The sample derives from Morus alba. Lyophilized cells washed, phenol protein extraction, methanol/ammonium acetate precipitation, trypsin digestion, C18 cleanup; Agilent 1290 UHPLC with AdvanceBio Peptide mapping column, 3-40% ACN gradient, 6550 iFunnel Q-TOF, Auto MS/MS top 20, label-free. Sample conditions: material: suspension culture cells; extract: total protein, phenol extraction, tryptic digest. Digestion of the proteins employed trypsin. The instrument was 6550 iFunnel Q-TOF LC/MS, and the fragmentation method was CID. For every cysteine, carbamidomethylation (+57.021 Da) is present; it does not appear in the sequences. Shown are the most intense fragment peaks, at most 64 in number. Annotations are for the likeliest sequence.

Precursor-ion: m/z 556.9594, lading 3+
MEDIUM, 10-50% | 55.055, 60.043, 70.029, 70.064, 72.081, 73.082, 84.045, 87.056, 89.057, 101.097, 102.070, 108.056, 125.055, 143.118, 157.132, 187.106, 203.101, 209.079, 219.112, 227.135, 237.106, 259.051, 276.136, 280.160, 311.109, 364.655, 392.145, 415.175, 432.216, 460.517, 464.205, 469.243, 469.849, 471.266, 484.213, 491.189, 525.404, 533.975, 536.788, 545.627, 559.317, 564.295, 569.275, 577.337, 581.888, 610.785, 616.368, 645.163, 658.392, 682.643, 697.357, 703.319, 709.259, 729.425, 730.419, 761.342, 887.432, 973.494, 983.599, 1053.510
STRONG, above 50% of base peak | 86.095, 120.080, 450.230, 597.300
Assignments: {"V immonium": 72.08, "E-18 immonium": 84.05, "L/I immonium": 86.10, "F immonium": 120.08, "y4-18": 432.22, "y4": 450.23, "b4-17": 471.27, "b5": 559.32, "y5": 597.30, "b7": 729.43, "b9": 973.49, "y9": 1053.51}
Match: VLQFAGIEDVFTSSR
Conf.: 0.90
Modified residues: none; Explained intensity: 33%; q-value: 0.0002